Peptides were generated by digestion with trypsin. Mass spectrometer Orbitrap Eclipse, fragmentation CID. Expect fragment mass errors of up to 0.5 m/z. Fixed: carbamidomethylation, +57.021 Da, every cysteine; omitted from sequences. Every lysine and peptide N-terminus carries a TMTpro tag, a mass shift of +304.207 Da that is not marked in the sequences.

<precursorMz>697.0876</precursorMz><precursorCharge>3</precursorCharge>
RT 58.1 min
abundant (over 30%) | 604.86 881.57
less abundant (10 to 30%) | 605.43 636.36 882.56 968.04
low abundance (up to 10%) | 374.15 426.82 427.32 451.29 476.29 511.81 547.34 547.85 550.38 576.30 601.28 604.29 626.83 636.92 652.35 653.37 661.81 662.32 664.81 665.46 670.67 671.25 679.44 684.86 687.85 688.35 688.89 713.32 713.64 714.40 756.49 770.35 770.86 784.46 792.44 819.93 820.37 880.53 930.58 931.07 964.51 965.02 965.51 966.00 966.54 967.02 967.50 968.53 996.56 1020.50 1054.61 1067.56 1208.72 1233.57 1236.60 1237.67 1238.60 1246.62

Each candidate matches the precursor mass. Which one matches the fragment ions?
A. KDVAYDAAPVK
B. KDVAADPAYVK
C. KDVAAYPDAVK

Candidate B, KDVAADPAYVK. b and y ion matches: 9 for A, 18 for B and 11 for C.

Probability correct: 0.99
Ions assigned:
604.86,b6²⁺
881.57,y5
882.56,y5+i
451.29,y1
426.82,b2²⁺
547.34,b5²⁺
550.38,y2
819.93,b10²⁺
688.89,b8²⁺
511.81,b4²⁺
1208.72,b6
1237.67,y9
1238.60,y9+i
996.56,y6
476.29,b3²⁺
784.46,y4
1067.56,y7